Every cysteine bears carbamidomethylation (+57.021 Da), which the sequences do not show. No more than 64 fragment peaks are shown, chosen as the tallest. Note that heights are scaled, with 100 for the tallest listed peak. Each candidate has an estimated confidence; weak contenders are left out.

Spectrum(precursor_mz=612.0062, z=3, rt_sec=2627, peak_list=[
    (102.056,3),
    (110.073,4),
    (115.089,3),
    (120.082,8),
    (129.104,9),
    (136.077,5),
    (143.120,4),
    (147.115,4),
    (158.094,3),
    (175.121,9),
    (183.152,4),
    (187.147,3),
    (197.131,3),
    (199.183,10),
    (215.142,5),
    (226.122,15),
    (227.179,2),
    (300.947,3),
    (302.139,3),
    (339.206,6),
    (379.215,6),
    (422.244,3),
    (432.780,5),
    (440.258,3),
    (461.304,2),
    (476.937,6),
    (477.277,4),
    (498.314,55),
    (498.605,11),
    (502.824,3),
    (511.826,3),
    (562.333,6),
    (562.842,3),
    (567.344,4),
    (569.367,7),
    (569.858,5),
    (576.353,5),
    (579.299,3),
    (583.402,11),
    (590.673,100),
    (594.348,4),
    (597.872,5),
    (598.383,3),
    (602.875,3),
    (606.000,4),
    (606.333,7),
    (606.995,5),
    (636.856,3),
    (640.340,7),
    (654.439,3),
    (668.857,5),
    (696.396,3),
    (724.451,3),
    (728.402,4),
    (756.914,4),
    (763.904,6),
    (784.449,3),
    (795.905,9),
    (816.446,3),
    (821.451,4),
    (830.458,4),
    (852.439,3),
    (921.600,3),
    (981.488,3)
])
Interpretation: LIDRPIRPM(ox)FAEGFR
ID confidence: near certain
PTMs: oxidation on M9 | Chemical formula: C83H132N24O21S | Calculated mass: 1832.9720 Da | Matched intensity: 55% | Backbone bonds with an ion: 7 of 14 | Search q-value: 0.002 | Neutral mass: 1832.997 Da
Annotated peaks: y1 +R at 175.121; y3 +GF at 379.215; y5 +AE at 579.299; y11^2 at 668.857; b2 +LI at 227.179; b4 +DR at 498.314; b7^2 +PIR at 432.780; b12^2 at 728.402; b13^2 +G at 756.914; b14^2 +F at 830.458; y1-17 at 158.094; y11-64^2 at 636.856; y13-17^2 at 795.905; b14-18^2 at 821.451; a2 at 199.183; p-64^3 at 590.673; p-18^3 at 606.000; p-17^3 at 606.333; imm. E at 102.056; imm. F at 120.082

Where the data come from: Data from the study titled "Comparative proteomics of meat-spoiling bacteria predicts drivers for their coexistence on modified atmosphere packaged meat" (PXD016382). Conditions of this sample: material: bacterial cells; medium: meat simulation medium; time: exponential growth phase. enzyme=trypsin. These are HCD spectra acquired on Q Exactive HF-X.